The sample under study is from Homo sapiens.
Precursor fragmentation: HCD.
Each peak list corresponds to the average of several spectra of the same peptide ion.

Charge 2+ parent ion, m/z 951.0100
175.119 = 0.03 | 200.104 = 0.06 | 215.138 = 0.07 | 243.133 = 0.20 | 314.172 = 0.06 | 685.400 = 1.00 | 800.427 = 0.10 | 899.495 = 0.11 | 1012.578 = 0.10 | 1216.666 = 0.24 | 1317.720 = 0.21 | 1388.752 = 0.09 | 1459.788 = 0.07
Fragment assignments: y(1) +R = 175.119, y(6) = 685.400, y(7) +D = 800.427, y(8) +V = 899.495, y(9) +I = 1012.578, y(12) +TGF = 1317.720, y(13) +A = 1388.752, y(14) +A = 1459.788, b(2) +LE = 243.133, b(3) +A = 314.172, a(2) = 215.138, int(AQ) = 200.104
Peptide: LEAQAATGFIVDPVSNLR
Certainty: 99%
Chemical formula: C84H137N23O27
Calculated mass: 1900.0054 Da
Matched intensity: 90%
Backbone bonds with an ion: 10 of 17
From protein: Desmoplakin (DSP, P15924)
Organism: Homo sapiens